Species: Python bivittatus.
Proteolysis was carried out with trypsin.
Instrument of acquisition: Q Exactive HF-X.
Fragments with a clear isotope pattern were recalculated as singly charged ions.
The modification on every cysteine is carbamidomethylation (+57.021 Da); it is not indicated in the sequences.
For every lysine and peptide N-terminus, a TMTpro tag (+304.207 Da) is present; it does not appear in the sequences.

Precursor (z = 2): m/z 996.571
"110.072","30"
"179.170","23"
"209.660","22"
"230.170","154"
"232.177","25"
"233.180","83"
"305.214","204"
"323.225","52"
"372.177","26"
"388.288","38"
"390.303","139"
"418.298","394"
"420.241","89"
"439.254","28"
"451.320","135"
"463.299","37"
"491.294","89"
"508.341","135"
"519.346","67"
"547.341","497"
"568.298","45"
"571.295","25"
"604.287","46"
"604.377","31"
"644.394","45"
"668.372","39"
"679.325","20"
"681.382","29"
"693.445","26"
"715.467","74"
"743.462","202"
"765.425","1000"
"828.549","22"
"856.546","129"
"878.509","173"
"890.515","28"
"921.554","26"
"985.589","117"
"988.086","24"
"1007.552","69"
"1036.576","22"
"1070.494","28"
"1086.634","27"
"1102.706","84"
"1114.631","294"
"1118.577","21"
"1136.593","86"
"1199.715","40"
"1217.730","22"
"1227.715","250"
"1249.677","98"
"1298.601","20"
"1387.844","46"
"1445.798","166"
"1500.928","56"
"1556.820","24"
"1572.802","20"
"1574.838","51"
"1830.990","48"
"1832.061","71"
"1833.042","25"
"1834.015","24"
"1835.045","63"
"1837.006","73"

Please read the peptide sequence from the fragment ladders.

The precursor ion (m/z 996.571, charge 2+) has a neutral mass of 1991.127 Da.

With water plus a proton (19.018) as the starting point, the y ladder from the C-terminus reads:
y1 451.320: +432.302 = K(+304.21)
y2 508.341: +57.021 = G
y3 668.372: +160.031 = C(+57.02)
y4 765.425: +97.053 = P
y5 878.509: +113.084 = L/I
y6 1007.552: +129.043 = E
y7 1136.593: +129.041 = E
y8 1249.677: +113.084 = L/I
y10 1445.798: +196.121 = tentatively P + V, order unknown
y11 1574.838: +129.040 = E
Remainder from the last y ion to MH+: 417.30 = L/I with the terminal +304.21

b series read N-terminus first; origin at a proton (1.007):
b1 418.298: +417.291 = L/I with the terminal +304.21
b2 547.341: +129.043 = E
b3 644.394: +97.053 = P
b4 743.462: +99.068 = V
b5 856.546: +113.084 = L/I
b6 985.589: +129.043 = E
b7 1114.631: +129.042 = E
b8 1227.715: +113.084 = L/I

For the matched peptide, IEPVLEELPCGK, the calculated mass is 1991.126 Da. The masses do not tell L from I, so that choice is not read from the ladders.

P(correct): 99%
Marked peaks: cleaved tag 305.214; int. LEE 372.177; a1 390.303; b1 418.298; int. EPVL 439.254; y1 451.320; y2 508.341; a2 519.346; b2 547.341; int. PVLEE 568.298; b3 644.394; y3 668.372; int. PVLEEL 681.382; a4 715.467; b4 743.462; y4 765.425; a5 828.549; b5 856.546; y5 878.509; b6 985.589; y6 1007.552; a7 1086.634; b7 1114.631; y7-H2O 1118.577; y7 1136.593; a8 1199.715; b8 1227.715; y8 1249.677; y10 1445.798; y11-H2O 1556.820; y11 1574.838